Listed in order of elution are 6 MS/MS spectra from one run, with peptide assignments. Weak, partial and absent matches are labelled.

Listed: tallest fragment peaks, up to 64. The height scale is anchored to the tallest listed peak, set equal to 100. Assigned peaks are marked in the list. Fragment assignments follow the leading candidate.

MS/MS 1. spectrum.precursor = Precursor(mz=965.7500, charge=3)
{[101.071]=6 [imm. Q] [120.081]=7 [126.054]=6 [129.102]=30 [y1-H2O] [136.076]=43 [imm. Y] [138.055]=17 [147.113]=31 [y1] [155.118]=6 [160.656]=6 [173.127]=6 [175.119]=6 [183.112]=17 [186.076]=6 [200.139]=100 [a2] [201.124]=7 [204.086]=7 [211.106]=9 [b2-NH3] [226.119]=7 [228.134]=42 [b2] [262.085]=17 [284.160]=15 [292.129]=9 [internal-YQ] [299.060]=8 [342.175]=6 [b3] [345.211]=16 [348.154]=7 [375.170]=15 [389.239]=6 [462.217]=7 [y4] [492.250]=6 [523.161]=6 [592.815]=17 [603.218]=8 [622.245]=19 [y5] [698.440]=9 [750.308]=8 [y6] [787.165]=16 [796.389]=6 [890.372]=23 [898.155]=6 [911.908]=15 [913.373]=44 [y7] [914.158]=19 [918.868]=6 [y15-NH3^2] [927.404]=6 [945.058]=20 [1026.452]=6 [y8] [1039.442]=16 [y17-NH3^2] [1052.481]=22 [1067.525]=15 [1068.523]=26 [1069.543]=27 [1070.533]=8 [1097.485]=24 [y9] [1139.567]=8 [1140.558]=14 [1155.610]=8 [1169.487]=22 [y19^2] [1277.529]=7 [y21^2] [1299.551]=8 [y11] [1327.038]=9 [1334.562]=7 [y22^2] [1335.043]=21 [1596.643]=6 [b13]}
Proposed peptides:
1) NLNSENEQLQEHC[Carbamidomethyl]AMAIYQC[Carbamidomethyl]AEDK [highly likely]
Precursor mass error: +0.4 ppm
Taxon: Homo sapiens

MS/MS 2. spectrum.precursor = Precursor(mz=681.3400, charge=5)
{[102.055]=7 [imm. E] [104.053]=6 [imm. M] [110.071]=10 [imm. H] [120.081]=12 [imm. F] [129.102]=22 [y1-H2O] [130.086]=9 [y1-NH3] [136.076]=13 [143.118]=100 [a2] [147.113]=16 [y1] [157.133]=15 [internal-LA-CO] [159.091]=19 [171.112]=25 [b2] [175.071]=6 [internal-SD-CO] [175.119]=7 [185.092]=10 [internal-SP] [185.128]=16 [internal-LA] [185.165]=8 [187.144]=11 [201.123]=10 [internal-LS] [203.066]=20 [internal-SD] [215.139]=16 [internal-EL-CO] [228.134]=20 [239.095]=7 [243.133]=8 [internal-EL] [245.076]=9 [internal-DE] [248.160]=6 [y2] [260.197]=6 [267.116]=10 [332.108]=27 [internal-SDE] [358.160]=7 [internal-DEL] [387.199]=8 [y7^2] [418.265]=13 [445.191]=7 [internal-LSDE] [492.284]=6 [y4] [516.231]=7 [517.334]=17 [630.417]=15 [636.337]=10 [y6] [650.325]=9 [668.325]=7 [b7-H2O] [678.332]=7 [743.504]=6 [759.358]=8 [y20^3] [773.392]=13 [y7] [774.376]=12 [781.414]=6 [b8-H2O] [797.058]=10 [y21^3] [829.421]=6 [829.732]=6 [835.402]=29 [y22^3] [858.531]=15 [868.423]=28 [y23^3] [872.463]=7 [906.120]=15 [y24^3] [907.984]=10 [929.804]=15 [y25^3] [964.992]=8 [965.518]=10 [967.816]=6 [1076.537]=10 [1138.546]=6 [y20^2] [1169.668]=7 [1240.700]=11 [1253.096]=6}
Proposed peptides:
1) GLSDELALVDLDEDKLKGETMDLQHGSPFTK as its M+1 isotope [more likely than not]
2) GLSDELALVDLDEDKLKGETMDLQ[Deamidated]HGSPFTK [less likely]
Taxon: Homo sapiens

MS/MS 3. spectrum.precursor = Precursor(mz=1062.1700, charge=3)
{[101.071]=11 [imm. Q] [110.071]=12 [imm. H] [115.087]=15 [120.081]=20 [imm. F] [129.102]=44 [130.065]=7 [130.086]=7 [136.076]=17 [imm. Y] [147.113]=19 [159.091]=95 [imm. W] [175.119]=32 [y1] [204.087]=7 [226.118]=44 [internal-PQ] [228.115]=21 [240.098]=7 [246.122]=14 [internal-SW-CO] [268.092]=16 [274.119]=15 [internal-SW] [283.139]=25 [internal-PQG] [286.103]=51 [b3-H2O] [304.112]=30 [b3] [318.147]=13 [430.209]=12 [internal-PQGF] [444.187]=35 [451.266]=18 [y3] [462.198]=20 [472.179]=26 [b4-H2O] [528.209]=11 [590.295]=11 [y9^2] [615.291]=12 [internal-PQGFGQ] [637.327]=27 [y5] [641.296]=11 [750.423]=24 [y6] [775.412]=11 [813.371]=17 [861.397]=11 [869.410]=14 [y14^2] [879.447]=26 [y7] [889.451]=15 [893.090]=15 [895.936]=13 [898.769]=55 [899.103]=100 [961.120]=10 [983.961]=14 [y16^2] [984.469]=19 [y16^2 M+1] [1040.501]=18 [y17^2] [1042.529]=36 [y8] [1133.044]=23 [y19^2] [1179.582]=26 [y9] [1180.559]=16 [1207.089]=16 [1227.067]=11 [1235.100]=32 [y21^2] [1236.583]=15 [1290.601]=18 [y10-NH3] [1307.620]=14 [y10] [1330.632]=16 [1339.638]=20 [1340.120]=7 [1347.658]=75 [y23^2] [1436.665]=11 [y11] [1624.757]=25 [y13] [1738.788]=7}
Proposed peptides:
1) ESSWPQGFGQLTQLGMEQHYELGEYIR as its M+1 isotope [highly likely]
Taxon: Homo sapiens

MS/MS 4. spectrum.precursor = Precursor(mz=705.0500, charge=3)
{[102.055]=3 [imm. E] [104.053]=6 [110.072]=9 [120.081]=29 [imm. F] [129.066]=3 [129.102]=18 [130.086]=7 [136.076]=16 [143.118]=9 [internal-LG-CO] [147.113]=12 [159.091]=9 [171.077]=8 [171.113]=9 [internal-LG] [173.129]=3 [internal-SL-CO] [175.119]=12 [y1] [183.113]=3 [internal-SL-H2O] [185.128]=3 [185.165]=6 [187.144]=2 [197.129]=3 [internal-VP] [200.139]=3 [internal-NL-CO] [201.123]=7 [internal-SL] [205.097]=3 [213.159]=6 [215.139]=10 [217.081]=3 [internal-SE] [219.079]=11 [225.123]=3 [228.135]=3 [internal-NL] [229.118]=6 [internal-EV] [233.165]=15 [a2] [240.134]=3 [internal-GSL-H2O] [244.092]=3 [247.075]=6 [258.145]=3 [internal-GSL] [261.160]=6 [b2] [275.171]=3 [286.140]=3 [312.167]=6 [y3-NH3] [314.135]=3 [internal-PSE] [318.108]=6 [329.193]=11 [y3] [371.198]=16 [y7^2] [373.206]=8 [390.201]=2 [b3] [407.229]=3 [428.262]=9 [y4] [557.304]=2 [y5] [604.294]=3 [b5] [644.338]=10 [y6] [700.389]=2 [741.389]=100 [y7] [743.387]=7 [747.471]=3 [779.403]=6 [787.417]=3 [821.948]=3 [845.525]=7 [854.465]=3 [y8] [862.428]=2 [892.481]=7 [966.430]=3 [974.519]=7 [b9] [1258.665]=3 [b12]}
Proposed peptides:
1) FIEDVGSLLGNLIPSEVPGR as its M+1 isotope [highly likely]
Taxon: Homo sapiens

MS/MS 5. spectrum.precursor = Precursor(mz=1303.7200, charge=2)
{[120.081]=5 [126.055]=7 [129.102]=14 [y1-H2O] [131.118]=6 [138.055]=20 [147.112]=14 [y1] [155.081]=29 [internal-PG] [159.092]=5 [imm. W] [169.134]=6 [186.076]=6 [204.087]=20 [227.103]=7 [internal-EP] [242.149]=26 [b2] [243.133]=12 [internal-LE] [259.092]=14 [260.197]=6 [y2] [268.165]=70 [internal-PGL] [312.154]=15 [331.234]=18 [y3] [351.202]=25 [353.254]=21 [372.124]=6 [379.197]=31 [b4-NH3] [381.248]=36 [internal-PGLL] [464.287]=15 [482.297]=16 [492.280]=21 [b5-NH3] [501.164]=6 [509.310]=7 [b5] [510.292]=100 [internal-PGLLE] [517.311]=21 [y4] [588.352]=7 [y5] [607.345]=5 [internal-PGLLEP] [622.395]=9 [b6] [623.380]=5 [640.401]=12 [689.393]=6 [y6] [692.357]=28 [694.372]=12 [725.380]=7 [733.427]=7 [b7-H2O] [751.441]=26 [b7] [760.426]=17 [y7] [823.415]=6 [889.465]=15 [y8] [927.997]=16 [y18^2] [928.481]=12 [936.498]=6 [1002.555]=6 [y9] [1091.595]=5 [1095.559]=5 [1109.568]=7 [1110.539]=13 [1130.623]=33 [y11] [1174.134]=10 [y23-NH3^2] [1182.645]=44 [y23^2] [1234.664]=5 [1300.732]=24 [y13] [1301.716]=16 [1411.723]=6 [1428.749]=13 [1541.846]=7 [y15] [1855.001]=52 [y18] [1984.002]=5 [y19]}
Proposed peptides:
1) LQPGLLEPSELQGLGALEATAWALK as its M+1 isotope [highly likely]
Taxon: Homo sapiens

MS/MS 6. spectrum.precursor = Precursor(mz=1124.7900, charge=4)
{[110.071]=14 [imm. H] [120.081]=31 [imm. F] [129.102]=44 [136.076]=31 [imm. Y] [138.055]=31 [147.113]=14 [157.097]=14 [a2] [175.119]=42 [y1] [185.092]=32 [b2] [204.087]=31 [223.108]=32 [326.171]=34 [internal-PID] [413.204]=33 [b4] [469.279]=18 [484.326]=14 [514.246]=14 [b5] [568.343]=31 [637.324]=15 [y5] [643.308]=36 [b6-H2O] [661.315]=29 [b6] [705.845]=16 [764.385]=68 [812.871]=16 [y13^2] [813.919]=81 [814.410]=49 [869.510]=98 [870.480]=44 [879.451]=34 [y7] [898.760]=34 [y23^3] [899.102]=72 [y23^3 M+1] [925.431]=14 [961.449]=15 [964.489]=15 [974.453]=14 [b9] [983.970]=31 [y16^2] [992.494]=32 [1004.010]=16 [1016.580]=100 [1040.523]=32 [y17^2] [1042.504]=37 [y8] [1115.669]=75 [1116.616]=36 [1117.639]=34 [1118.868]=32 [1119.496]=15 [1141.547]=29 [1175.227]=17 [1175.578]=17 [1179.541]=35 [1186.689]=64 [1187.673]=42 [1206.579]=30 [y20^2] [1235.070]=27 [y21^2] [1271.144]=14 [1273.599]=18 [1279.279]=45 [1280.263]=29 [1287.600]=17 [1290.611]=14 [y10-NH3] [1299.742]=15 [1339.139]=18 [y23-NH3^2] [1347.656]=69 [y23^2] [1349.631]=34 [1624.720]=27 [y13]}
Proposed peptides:
1) SPIDTFPTDPIKESSWPQGFGQLTQLGMEQHYELGEYIR as its M+1 isotope [about even]
2) SPIDTFPTDPIKESSWPQ[Deamidated]GFGQLTQLGMEQHYELGEYIR [less likely]
3) SPIDTFPTDPIKESSWPQGFGQ[Deamidated]LTQLGMEQHYELGEYIR [less likely]
Taxon: Homo sapiens

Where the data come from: The sample was sourced from Homo sapiens. Sample conditions: material: ejaculated spermatozoa. The digesting enzyme was trypsin. MS/MS fragmentation: HCD.